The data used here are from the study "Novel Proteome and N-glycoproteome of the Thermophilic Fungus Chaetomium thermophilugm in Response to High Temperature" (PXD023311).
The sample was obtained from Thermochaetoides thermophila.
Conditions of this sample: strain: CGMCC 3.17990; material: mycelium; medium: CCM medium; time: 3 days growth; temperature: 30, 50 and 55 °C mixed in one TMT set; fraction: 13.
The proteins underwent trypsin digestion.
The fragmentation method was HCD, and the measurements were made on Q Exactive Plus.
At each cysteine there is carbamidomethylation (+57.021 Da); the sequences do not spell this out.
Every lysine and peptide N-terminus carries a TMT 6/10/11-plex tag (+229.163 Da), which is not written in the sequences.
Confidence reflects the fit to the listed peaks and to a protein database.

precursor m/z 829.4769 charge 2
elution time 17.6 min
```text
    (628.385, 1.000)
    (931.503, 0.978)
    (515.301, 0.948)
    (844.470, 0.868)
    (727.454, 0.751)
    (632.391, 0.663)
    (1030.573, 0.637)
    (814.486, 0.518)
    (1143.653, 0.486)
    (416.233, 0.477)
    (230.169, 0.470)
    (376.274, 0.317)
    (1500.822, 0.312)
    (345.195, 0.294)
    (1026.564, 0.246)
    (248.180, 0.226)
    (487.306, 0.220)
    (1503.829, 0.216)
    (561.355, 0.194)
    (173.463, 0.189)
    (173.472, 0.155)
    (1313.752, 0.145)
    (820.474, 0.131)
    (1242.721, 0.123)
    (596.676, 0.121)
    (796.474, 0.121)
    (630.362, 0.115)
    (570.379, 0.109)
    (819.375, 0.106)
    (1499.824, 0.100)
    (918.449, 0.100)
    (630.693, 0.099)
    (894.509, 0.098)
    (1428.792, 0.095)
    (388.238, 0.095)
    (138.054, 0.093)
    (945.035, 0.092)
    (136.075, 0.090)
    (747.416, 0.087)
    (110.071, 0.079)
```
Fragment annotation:
376.274,y(1)
561.355,y(4)
632.391,y(5)
747.416,y(6)
844.470,y(7)
931.503,y(8)
1030.573,y(9)
1143.653,y(10)
1242.721,y(11)
1313.752,y(12)
345.195,b(1)
416.233,b(2)
515.301,b(3)
628.385,b(4)
727.454,b(5)
814.486,b(6)
1026.564,b(8)
796.474,b(6)-H2O
388.238,a(2)
487.306,a(3)
820.474,precursor-H2O++
230.169,whole tag
Best hit: DAVIVSPDAGGAK (prob. 0.99)
PTMs: only the fixed ones | Mass error: -3.6 ppm | Matched intensity: 80% | Bond coverage: 10 of 12 | From protein: ribose-phosphate diphosphokinase (CTHT_0066300, G0SGH0) | Species: Chaetomium thermophilum | Neutral mass: 1656.939 Da | Residues the ladder does not order: G10-A12